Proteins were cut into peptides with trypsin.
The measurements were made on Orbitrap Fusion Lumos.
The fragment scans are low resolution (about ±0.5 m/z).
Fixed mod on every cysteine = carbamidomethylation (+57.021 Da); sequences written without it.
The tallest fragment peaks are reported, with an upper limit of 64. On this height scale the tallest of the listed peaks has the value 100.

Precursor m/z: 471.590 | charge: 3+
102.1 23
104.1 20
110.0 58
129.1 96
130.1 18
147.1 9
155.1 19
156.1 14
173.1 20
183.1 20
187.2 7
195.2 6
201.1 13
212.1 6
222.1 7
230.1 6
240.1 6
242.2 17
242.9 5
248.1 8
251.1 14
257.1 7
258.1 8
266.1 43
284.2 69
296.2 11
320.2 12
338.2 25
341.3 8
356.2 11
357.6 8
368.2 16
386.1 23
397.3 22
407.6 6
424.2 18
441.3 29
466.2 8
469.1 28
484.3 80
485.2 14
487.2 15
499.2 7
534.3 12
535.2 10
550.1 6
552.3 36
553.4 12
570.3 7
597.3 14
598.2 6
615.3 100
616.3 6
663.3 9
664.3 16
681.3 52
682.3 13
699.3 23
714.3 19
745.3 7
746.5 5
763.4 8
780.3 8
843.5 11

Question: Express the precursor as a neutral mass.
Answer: The neutral mass is 1411.748 Da, from (m/z − 1.00728) × 3.

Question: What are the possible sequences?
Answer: EALKQEVMSLHK - 99%

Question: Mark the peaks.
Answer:
615.3 y5
129.1 y1-H2O
484.3 y4
284.2 y2
110.0 H immonium
681.3 b6-H2O
266.1 y2-H2O
552.3 b5-H2O
102.1 a1
699.3 b6
397.3 y3
104.1 M immonium
183.1 b2-H2O
173.1 a2
714.3 y6
424.2 b4-H2O
485.2 y4 isotope
682.3 b6-H2O isotope
201.1 b2
553.4 b5-H2O isotope
296.2 b3-H2O
843.5 y7
147.1 y1
357.6 y6++
341.3 b6-H2O++
466.2 y4-H2O
570.3 b5
616.3 y5 isotope
242.9 y4++

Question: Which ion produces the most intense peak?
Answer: m/z 615.3 is labelled y5, which refers to the last 5 residues (MSLHK), charge 1+.